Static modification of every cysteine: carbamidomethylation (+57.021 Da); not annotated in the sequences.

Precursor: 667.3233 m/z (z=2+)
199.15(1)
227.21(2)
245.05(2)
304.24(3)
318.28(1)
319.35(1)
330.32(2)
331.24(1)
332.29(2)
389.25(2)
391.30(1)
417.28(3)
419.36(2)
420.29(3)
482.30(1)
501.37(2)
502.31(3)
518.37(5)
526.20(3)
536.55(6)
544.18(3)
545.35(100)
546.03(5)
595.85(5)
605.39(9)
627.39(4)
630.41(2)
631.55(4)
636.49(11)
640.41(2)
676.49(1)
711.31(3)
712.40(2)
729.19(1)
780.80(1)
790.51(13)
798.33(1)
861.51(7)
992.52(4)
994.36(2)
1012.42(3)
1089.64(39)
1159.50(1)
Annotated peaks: 227.21 is b2-H2O, 245.05 is b2, 304.24 is y2, 417.28 is y3, 518.37 is y4, 526.20 is b5-H2O, 544.18 is b5, 545.35 is y10^2, 595.85 is y11^2, 605.39 is y5, 630.41 is a6, 711.31 is b7-H2O, 790.51 is y7, 861.51 is y8, 992.52 is y9, 1012.42 is b10-H2O, 1089.64 is y10
Candidate: [+42.0106]-TTPMANASTIER (prob. 80%); alternatively something unlisted (prob. 20%)
Neutral mass: 1332.632 Da

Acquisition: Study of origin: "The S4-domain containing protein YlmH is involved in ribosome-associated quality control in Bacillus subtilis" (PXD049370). The sample originates from Bacillus subtilis subsp. subtilis str. 168. Sample details: strain: 168; material: cells; medium: LB; extract: anti-FLAG affinity pull-down, in-gel tryptic digest. The proteins had been digested by trypsin. Acquisition was done on Q Exactive Plus. Fragment masses are of low resolution, good to about 0.5 m/z.